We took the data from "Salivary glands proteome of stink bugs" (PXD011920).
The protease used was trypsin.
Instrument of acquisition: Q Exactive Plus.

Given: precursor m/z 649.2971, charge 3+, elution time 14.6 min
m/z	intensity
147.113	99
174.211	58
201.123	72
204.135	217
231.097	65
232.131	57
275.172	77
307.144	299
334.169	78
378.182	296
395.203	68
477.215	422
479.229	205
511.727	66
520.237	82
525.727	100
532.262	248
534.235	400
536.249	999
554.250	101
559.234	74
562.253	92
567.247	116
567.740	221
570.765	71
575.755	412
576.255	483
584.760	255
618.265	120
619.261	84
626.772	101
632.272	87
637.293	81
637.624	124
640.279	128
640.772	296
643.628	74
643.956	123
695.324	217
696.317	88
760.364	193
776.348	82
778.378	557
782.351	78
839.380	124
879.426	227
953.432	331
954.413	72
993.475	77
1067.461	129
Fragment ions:
147.113	y(1) +K
204.135	y(2) +G
307.144	y(3) +C
378.182	y(4) +A
479.229	y(5) +T
536.249	y(6) +G
778.378	y(8) +EL
879.426	y(9) +T
993.475	y(10) +N
776.348	y(15)^2
395.203	b(4)
532.262	b(5) +H
695.324	b(6) +Y
782.351	b(7) +S
839.380	b(8) +G
953.432	b(9) +N
477.215	b(9)^2
1067.461	b(10) +N
534.235	b(10)^2
584.760	b(11)^2 +T
760.364	y(8)-H2O
525.727	b(10)-NH3^2
575.755	b(11)-H2O^2
640.279	b(12)-H2O^2
640.772	b(12)-NH3^2
643.628	parent-NH3^3
231.097	internal-TE
576.255	b(11)-H2O^2 13C
Ranked matches: {"TGVHHYSGNNTELGTACGK": "almost certain"}
Modified residues: none; Theoretical neutral mass: 1944.8748 Da; Error: -2.7 ppm; Share of listed intensity explained: 78%; Bond coverage: 14 of 18; Observed mass: 1944.869 Da